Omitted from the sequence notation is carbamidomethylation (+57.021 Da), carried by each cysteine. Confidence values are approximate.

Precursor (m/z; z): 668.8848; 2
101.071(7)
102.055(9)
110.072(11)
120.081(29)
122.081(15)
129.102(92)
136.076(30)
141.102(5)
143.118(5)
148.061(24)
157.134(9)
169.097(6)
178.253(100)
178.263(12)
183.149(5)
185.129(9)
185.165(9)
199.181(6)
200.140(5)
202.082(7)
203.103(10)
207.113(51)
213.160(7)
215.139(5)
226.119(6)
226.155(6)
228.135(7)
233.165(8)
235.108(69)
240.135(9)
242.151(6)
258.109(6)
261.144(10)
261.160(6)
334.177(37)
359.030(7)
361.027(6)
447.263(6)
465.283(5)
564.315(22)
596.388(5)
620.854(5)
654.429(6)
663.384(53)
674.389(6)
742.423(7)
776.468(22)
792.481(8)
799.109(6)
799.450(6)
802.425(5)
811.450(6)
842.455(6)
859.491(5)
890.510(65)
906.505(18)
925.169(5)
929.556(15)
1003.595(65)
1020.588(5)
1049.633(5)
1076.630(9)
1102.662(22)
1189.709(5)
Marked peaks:
148.061  y(1) +E
261.144  y(2) +L
564.315  y(4) +RF
663.384  y(5) +V
776.468  y(6) +I
890.510  y(7) +N
1003.595  y(8) +L
1102.662  y(9) +V
235.108  b(2) +AY
334.177  b(3) +V
447.263  b(4) +L
674.389  b(6) +NI
929.556  b(8) +VR
465.283  b(8)++
1076.630  b(9) +F
1189.709  b(10) +L
207.113  a(2)
185.165  int(VL-CO)
200.140  int(LN-CO)
213.160  int(VL)
228.135  int(LN)
233.165  int(FL-CO)
261.160  int(FL)
102.055  imm. E
120.081  imm. F
136.076  imm. Y
Possible sequences:
1. AYVLNIVRFLE - 0.99
Elemental formula: C64H101N15O16 | Share of listed intensity explained: 57% | Protein match: Sodium/potassium-transporting ATPase subunit beta-1 (ATP1B1, P05026) | Position in protein: 100-110 | Protein's organism: Homo sapiens | Measured neutral mass: 1335.755 Da | Order taken from the database: A1-Y2

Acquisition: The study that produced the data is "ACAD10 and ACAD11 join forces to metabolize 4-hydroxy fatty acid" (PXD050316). This one is from Homo sapiens. Sample details: material: cell lysate affinity pull-down; extract: anti-HA pull-down. The protease used was Glu-C. Instrument: Orbitrap Fusion Lumos; fragmentation: HCD.